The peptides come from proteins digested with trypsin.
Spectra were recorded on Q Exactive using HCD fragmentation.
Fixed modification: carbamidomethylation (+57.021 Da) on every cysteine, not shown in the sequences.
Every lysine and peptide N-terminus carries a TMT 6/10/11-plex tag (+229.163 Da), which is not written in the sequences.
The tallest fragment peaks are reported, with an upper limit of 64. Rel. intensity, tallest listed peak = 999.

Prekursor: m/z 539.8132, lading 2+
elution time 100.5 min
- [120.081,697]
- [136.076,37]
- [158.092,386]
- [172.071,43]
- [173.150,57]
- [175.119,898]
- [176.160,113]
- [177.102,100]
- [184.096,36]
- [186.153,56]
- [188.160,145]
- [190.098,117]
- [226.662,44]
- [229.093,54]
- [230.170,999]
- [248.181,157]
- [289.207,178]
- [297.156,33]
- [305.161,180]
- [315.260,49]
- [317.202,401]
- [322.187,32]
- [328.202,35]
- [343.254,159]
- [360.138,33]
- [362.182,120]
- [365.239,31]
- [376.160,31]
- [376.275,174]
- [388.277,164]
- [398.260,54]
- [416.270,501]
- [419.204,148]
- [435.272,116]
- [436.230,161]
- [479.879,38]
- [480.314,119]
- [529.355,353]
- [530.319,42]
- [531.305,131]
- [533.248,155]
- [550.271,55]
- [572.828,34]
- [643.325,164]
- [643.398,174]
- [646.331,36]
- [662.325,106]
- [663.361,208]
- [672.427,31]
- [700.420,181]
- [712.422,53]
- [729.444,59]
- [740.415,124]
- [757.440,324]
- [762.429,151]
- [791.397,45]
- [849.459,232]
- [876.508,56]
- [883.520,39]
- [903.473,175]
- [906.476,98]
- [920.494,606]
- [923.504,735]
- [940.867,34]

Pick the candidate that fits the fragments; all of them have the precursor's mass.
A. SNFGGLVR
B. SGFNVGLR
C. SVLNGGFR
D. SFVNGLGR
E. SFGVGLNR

C - SVLNGGFR. Matched fragment ions of the b and y series: 3 for A, 3 for B, 12 for C, 3 for D and 3 for E.

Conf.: confident, 99%
Peaks accounted for:
  230.170 intact tag
  175.119 y1
  120.081 F immonium
  416.270 b2
  317.202 b1
  158.092 y1-NH3
  529.355 b3
  757.440 b6
  663.361 y6
  700.420 b5
  305.161 y2-NH3
  289.207 a1
  643.398 b4
  388.277 a2
  436.230 y4
  533.248 y5-NH3
  762.429 y7
  419.204 y4-NH3
  531.305 prec-NH3(2+)
  740.415 b6-NH3
  362.182 y3-NH3
  729.444 a6
  550.271 y5
  398.260 b2-H2O
  229.093 int(NGG)
  172.071 int(NG)
  646.331 y6-NH3
  322.187 y2
  672.427 a5
  376.160 int(NGGF)